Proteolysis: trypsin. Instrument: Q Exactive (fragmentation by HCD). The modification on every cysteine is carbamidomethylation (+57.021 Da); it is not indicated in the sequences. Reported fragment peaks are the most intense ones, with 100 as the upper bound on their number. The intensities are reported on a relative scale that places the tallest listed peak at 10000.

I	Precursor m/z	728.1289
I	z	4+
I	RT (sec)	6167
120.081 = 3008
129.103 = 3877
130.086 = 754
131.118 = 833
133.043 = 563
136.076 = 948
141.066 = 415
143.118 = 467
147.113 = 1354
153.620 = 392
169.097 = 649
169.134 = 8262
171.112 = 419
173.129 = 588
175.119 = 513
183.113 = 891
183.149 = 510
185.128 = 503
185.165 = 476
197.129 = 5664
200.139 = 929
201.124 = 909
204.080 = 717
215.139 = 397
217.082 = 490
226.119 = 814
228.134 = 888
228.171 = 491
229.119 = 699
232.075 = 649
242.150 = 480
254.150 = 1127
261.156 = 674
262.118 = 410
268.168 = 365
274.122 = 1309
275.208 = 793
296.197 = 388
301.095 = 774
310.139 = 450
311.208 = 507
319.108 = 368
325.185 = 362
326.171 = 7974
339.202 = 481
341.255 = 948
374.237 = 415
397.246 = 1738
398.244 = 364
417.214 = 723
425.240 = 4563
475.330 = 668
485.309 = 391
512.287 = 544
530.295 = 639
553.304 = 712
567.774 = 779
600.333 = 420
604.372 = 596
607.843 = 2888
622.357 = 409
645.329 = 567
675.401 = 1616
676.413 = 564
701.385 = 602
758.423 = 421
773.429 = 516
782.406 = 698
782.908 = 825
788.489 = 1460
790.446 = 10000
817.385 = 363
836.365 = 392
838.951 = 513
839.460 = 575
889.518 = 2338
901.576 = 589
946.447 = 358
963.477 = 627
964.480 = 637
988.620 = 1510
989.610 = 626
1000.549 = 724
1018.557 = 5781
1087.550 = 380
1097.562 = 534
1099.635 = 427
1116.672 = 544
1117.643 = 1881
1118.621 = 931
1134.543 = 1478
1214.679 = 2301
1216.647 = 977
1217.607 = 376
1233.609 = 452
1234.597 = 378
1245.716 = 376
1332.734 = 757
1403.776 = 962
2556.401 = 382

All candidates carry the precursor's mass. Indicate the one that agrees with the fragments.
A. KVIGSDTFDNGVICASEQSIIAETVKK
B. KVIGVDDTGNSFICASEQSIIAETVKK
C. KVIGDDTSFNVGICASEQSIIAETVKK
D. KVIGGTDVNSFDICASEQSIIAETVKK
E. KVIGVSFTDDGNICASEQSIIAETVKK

Answer A: KVIGSDTFDNGVICASEQSIIAETVKK. Looking at matched b and y ions, we get 23 for A, 17 for B, 18 for C, 17 for D and 17 for E.

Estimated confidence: near certain, 99%
Interpreted peaks:
147.113  y1
275.208  y2
475.330  y4
604.372  y5
675.401  y6
788.489  y7
901.576  y8
988.620  y9
1116.672  y10
1245.716  y11
1332.734  y12
1403.776  y13
782.406  y14++
838.951  y15++
228.171  b2
341.255  b3
485.309  b5
600.333  b6
701.385  b7
963.477  b9
1134.543  b11
567.774  b11++
1233.609  b12
129.103  y1-H2O
130.086  y1-NH3
1099.635  y10-NH3
946.447  b9-NH3
120.081  F immonium
133.043  C(cam) immonium
782.908  y14++ isotope
839.460  y15++ isotope
964.480  b9 isotope
Further peaks fit a co-eluting peptide: AGIPVEVPAFTLNK (2+, m/z 728.41): b3 242.150, y2 261.156, b4 339.202, y3 374.237, y5 622.357, y7 790.446, y8 889.518, y9 1018.557, y11 1214.679